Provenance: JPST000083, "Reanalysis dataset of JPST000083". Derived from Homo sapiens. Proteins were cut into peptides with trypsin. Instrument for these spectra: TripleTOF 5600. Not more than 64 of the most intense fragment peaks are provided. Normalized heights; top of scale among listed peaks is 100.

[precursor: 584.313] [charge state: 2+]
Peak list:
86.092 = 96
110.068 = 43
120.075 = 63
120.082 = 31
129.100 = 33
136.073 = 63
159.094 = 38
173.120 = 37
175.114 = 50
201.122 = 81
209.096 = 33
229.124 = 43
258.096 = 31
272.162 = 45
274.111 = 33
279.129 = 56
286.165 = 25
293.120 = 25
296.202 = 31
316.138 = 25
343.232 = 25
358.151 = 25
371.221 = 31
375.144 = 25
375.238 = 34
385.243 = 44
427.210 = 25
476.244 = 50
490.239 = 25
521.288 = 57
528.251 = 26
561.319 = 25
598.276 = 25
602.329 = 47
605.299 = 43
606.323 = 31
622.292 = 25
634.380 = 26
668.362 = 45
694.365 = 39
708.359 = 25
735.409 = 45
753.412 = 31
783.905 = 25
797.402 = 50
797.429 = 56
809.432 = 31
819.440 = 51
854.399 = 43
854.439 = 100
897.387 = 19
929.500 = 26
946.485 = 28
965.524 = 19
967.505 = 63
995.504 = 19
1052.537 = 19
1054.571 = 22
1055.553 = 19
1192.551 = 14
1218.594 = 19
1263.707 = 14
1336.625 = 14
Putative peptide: LSLGEFFAQR (99%)
Modified residues: none; Calculated mass: 1166.6084 Da; Backbone bonds with an ion: 5 of 9; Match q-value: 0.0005
Explained peaks: 120.082 [imm F] | 201.122 [b(2)] | 296.202 [b(3)-H2O] | 521.288 [y(4)] | 668.362 [y(5)] | 797.402 [y(6)] | 854.399 [y(7)] | 967.505 [y(8)]